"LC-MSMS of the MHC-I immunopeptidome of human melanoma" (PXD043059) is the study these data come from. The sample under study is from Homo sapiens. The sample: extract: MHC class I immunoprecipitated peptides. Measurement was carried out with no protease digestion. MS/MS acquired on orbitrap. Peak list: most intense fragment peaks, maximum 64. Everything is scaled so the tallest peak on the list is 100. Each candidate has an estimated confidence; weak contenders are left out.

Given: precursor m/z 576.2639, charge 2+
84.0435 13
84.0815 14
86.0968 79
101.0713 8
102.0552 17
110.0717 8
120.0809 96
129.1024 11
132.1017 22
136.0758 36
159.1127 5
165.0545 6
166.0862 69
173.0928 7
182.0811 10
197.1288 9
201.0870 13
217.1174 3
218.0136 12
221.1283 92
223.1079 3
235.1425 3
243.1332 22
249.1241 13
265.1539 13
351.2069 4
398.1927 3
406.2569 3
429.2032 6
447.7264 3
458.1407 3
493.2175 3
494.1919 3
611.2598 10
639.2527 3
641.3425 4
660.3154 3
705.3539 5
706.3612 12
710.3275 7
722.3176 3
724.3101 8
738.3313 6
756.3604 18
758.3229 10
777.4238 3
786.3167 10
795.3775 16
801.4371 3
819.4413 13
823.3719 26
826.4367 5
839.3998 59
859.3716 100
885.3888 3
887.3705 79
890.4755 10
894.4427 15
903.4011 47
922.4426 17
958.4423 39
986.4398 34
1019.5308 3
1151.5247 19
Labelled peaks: imm F at 120.08, imm Y at 136.08, y1 at 166.09, a2 at 221.13, b2 at 249.12, y2 at 265.15, y5 at 641.34, b6 at 724.31, y6 at 756.36, b7-CH4SO at 823.37, y7-CH4SO at 839.40, a7 at 859.37, y7-H2O at 885.39, b7 at 887.37, y7 at 903.40, b8-CH4SO at 922.44, a8 at 958.44, b8 at 986.44, p at 1151.52
Proposed sequence: TFM[Oxidation]DRGYVF 0.99
Taxon: Homo sapiens
Precursor neutral mass: 1150.513 Da
Order taken from the database: T1-F2, R5-G6